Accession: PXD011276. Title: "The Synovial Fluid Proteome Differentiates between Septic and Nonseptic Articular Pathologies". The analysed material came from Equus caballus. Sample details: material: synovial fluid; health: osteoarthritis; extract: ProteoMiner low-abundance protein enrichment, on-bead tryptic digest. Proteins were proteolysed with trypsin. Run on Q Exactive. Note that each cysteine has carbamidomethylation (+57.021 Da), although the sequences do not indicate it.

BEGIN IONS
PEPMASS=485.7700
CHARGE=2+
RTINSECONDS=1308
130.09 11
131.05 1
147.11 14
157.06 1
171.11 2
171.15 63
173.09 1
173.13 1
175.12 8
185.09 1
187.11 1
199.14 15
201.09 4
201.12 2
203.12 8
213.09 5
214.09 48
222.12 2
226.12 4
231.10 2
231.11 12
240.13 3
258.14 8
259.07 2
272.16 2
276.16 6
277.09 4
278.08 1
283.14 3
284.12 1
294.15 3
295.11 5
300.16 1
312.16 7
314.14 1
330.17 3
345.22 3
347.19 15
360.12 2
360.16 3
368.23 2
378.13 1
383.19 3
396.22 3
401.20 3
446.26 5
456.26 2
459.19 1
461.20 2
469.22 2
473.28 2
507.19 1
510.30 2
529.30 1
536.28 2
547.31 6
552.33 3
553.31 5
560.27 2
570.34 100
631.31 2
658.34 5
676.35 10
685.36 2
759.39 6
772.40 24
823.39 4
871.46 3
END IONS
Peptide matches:
* VVSDPQGIR 99%
Modifications: none; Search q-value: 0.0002; Protein: lysozyme (LYZ, F7CU94); Protein positions: 117-125; Observed mass: 969.525 Da; Order not shown by the fragments: G7-I8
Peaks accounted for:
int GI: 171.11
a2: 171.15
y1: 175.12
int DP-CO: 185.09
int VS: 187.11
b2: 199.14
int DP: 213.09
int PQ: 226.12
int PQG: 283.14
y3: 345.22
b4-H2O: 383.19
int PQGI: 396.22
b4: 401.20
y4-NH3: 456.26
y4: 473.28
y5-NH3: 553.31
y5: 570.34
y6: 685.36
y7: 772.40
y8: 871.46
Probably mixed in: FM(+15.99)ETVAEK (2+), giving y1 147.11, y2 276.16, b2 295.11, y3 347.19, y4 446.26, y5 547.31, y6 676.35, y7 823.39